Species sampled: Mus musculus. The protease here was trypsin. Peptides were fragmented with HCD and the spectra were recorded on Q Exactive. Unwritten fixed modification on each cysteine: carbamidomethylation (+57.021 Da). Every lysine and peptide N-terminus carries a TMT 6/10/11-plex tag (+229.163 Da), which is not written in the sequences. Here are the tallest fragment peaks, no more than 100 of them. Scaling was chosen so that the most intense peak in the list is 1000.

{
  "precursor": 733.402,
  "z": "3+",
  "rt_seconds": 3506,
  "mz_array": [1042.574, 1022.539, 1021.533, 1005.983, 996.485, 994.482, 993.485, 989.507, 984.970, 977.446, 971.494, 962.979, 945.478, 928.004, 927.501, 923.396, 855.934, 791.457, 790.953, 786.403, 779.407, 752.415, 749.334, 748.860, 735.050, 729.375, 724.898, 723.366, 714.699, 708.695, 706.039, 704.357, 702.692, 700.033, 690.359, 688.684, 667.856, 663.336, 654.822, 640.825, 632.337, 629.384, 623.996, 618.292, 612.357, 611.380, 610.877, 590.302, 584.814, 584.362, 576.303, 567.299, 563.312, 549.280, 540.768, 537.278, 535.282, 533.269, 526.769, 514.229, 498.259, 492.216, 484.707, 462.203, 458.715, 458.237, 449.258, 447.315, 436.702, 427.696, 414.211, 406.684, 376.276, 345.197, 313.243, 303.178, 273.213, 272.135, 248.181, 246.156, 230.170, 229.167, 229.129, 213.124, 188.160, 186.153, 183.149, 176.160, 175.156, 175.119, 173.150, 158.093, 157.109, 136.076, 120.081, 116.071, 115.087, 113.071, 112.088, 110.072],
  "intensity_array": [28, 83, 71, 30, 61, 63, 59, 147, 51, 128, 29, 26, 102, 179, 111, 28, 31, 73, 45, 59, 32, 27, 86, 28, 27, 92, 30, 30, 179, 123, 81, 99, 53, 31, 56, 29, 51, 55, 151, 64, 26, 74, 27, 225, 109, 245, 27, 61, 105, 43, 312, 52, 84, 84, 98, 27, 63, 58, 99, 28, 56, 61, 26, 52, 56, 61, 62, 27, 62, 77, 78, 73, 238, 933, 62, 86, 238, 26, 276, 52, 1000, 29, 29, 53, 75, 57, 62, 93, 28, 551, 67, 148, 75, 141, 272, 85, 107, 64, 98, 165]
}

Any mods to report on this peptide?
Yes. The peptide carries the following: deamidation on N1.

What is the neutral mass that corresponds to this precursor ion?
Using (m/z − 1.00728) × 3, the mass is 2197.184 Da.

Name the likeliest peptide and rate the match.
#1 N[+0.9840]ASDMIDKLTLTFNR: 0.99

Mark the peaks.
immonium R-NH3 at 112.088, immonium F at 120.081, y1-H2O at 157.109, y1-NH3 at 158.093, y1 at 175.119, tag ion at 230.170, y2-NH3 at 272.135, b1 at 345.197, y4 at 537.278, a4 at 590.302, y8++ at 611.380, b4 at 618.292, b8++ at 667.856, b5 at 749.334, y11++ at 790.953, y11++ 13C at 791.457, y14++ at 927.501, y14++ 13C at 928.004, b7 at 977.446

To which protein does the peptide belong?
ATP synthase F(1) complex subunit gamma, mitochondrial (Atp5f1c, Q91VR2), residues 263 to 277.